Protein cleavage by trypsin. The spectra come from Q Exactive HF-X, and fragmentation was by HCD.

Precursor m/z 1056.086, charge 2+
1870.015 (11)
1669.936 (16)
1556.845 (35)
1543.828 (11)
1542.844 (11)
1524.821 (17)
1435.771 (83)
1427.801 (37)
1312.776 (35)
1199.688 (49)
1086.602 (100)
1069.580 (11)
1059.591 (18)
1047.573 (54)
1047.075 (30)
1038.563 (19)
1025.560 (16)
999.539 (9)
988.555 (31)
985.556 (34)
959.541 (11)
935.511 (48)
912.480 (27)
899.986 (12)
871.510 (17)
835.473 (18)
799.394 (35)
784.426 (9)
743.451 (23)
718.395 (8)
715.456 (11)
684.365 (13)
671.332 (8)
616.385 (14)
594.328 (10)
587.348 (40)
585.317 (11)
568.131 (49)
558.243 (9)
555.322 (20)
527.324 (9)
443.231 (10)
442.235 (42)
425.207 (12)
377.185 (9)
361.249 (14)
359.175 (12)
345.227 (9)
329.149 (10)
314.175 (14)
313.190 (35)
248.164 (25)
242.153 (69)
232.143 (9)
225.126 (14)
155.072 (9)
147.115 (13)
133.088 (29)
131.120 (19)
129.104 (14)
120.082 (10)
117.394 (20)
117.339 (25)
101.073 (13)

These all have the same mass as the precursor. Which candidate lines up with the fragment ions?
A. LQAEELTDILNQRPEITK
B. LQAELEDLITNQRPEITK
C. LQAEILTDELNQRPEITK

LQAELEDLITNQRPEITK, option B.

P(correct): 99%
Explained peaks: 101.073 is immonium Q, 129.104 is y1-H2O, 147.115 is y1, 225.126 is b2-NH3, 242.153 is b2, 248.164 is y2, 313.190 is b3, 314.175 is AEL internal, 329.149 is QAE internal, 361.249 is y3, 425.207 is b4-NH3, 442.235 is b4, 527.324 is a5, 555.322 is b5, 587.348 is y5, 684.365 is b6, 743.451 is y6, 799.394 is b7, 835.473 is y14++, 871.510 is y7, 899.986 is y15++, 912.480 is b8, 935.511 is y16++, 985.556 is y8, 999.539 is y17++, 1025.560 is b9, 1047.075 is precursor-H2O++, 1047.573 is precursor-NH3++, 1069.580 is y9-NH3, 1086.602 is y9, 1199.688 is y10, 1312.776 is y11, 1427.801 is y12, 1524.821 is b13, 1556.845 is y13, 1669.936 is y14, 1870.015 is y16